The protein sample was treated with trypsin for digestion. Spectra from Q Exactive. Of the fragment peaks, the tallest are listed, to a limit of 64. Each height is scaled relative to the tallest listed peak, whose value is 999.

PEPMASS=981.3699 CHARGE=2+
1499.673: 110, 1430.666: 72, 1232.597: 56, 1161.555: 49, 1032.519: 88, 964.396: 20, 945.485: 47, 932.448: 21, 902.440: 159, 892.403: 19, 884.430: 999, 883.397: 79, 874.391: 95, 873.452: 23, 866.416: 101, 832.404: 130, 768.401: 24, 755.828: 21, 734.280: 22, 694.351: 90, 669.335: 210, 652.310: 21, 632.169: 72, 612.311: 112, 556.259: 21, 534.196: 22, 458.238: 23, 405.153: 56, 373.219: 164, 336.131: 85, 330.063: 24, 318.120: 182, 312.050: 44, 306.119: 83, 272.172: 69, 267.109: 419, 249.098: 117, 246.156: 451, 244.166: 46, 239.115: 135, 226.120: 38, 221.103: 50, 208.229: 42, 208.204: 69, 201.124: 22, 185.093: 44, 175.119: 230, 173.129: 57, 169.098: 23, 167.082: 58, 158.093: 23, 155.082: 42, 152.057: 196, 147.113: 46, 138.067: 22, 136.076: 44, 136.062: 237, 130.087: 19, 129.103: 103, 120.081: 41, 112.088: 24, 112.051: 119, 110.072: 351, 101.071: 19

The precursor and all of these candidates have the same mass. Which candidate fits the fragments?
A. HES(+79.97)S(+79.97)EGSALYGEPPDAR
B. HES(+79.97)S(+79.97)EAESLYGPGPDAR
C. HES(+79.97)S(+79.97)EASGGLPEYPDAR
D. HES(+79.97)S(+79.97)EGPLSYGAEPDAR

B. A count of matched b and y ions gives 5 for A, 11 for B, 6 for C and 5 for D.

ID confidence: confident, 99%
Explained peaks: [(175.119, "y1"), (246.156, "y2"), (458.238, "y4"), (612.311, "y6"), (669.335, "y7"), (832.404, "y8"), (945.485, "y9"), (1032.519, "y10"), (1161.555, "y11"), (1232.597, "y12"), (267.109, "b2"), (158.093, "y1-NH3"), (652.310, "y7-NH3"), (1430.666, "y14-H3PO4"), (755.828, "y14-H2O^2"), (249.098, "b2-H2O"), (336.131, "b3-H3PO4"), (632.169, "b5-H3PO4"), (239.115, "a2"), (155.082, "int GP"), (173.129, "int SL-CO"), (201.124, "int SL"), (110.072, "H immonium"), (112.088, "R-NH3 immonium"), (136.076, "Y immonium")]